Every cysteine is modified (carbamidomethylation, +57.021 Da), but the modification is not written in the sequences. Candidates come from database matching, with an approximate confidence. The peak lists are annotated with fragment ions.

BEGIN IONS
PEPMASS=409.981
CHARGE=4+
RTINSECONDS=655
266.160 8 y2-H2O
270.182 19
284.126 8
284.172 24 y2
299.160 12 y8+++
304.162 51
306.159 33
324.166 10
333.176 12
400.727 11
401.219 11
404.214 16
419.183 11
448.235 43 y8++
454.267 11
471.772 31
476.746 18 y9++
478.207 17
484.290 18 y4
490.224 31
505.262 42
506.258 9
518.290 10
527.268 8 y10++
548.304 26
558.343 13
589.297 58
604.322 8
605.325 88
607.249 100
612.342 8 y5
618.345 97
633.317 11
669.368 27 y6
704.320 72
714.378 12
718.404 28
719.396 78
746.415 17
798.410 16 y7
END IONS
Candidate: LKTIQTGPEGQTVHK
Chance of being right: 0.99
PTMs: none; Elemental formula: C71H121N21O23; Calculated monoisotopic mass: 1635.8944 Da; Bonds covered: 8 of 14; Protein: Succinate--CoA ligase [ADP-forming] subunit beta (sucC, Q1D6I9)
Another precursor seems to contribute: VTLTAADK [z=2] - y3 = 333.176, y4 = 404.214, y5 = 505.262, y6 = 618.345, y7 = 719.396

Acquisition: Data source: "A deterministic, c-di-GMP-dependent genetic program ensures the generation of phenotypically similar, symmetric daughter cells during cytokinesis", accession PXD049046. In terms of species, the sample is from Myxococcus xanthus. Conditions of this sample: material: cells; treatment: biotin 100 µM and cephalexin 35 µg/ml; time: 4 h; medium: 1% CTT liquid medium; extract: streptavidin enrichment of biotinylated proteins, on-bead tryptic digest. Proteins were subjected to digestion with trypsin. Spectra were acquired by HCD fragmentation; the instrument was Orbitrap Exploris 480.